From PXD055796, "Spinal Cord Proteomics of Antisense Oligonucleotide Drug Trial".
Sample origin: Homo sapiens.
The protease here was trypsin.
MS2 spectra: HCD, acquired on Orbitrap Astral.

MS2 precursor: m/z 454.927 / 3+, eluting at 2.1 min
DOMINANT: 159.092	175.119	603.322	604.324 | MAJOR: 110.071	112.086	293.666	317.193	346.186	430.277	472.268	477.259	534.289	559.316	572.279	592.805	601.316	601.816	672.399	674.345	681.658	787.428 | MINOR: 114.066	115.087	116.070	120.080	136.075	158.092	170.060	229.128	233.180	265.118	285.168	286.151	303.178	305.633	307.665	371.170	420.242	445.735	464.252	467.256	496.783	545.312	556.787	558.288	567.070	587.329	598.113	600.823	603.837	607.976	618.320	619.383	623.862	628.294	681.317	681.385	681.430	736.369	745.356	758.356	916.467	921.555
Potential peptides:
1) (tmtpro)-DRDLELAAR (confidence 99%)
PTMs: a TMTpro tag on the N-terminus
Molecular formula: C51[13C]7H100N16[15N]2O19
Bonds covered: 7 of 8
Organism: Homo sapiens
Observed mass: 1361.759 Da
Order taken from the database: none
Matched peaks: 175.119 y(1), 672.399 y(6), 559.316 y(5), 787.428 y(7), 472.268 y(8)^2, 317.193 y(3), 674.345 b(3)-NH3, 430.277 y(4), 112.086 imm. R-NH3, 346.186 b(3)^2, 229.128 y(2)-NH3, 467.256 b(5)^2, 158.092 y(1)-NH3, 916.467 b(5)-NH3, 420.242 b(1)